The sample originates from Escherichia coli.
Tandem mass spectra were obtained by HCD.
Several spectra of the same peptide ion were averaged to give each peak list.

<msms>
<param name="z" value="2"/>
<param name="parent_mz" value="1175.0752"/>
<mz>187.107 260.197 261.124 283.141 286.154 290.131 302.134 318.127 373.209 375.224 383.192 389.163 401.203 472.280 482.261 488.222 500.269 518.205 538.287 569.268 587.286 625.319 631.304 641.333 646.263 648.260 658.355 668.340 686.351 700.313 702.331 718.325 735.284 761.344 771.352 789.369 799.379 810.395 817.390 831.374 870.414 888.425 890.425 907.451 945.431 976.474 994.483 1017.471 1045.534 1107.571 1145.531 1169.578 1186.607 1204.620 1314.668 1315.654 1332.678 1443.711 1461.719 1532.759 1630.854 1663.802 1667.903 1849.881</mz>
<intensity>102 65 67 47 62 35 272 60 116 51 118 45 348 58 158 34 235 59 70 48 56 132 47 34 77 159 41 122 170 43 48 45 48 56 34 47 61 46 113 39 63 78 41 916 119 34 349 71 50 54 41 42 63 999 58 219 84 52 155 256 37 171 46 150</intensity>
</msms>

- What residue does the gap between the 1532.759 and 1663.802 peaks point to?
  Taking the difference yields 131.043, in agreement with methionine (M), residue mass 131.040.

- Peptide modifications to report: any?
  No, nothing to report.

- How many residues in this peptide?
  Residues: 21.

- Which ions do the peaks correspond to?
  260.20	y2
375.22	y3
538.29	y4
625.32	y5
810.40	y7
907.45	y8
994.48	y9
1107.57	y10
1204.62	y11
1332.68	y12
1461.72	y13
1532.76	y14
1663.80	y15
1849.88	y16
187.11	b2
302.13	b3
401.20	b4
500.27	b5
686.35	b6
817.39	b7
888.43	b8
1017.47	b9
1145.53	b10
890.43	y8-NH3
976.47	y9-H2O
1186.61	y11-H2O
1314.67	y12-H2O
1315.65	y12-NH3
1443.71	y13-H2O
383.19	b4-H2O
482.26	b5-H2O
668.34	b6-H2O
799.38	b7-H2O
870.41	b8-H2O
373.21	a4
472.28	a5
658.36	a6
283.14	PGQ internal
286.15	VW internal
290.13	WM-CO internal
318.13	WM internal
389.16	WMA internal
518.21	WMAE internal
648.26	PGQSYD internal

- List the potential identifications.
  SVDVVWMAEQPLSPGQSYDIK [high]

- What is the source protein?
  Sulfate adenylyltransferase subunit 1 (cysN, P23845), residues 338 to 358.

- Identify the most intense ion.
  m/z 1204.620 = y11; the last 11 residues (PLSPGQSYDIK), charge 1+.

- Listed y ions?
  y2, y3, y4, y5, y7, y8, y9, y10, y11, y12, y13, y14, y15 and y16.